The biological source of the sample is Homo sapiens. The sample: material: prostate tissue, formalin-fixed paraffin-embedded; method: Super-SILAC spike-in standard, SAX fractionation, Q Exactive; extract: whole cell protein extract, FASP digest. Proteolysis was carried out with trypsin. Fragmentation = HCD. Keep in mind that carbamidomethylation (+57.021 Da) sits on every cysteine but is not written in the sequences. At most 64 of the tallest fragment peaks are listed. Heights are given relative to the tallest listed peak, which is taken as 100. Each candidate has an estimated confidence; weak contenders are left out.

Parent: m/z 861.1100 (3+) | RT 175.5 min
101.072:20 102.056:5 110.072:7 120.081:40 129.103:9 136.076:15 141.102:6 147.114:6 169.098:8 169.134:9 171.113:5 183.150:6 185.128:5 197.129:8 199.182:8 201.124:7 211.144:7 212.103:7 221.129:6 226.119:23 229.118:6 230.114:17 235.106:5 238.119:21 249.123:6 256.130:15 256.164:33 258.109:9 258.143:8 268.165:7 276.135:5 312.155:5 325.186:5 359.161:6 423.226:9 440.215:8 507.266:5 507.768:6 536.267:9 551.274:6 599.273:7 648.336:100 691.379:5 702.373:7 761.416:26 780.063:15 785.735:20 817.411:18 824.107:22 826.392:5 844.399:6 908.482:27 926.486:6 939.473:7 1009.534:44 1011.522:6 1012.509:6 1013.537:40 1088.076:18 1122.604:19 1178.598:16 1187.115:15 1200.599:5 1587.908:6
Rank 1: QETVGTLDLGGASTQITFLPQFEK selected as M+1 (85%)
Modified residues: none | Cleavages seen: 12 of 23
Peak assignments: y1 = 147.114, y3 = 423.226, y4 = 551.274, y5 = 648.336, y6 = 761.416, y7 = 908.482, y8 = 1009.534, y9 = 1122.604, y17++ = 926.486, b2 = 258.109, b3 = 359.161, b8 = 844.399, y1-H2O = 129.103, y2-H2O = 258.143, b4-H2O = 440.215, b6-NH3 = 599.273, b8-H2O = 826.392, b9-H2O = 939.473, a1 = 101.072, a2 = 230.114, internal-LG = 171.113, internal-LP-CO = 183.150, internal-TV = 201.124, internal-LP = 211.144, internal-TF-CO = 221.129, internal-PQ = 226.119, internal-LD = 229.118, internal-TF = 249.123, internal-QF = 276.135, immonium E = 102.056, immonium F = 120.081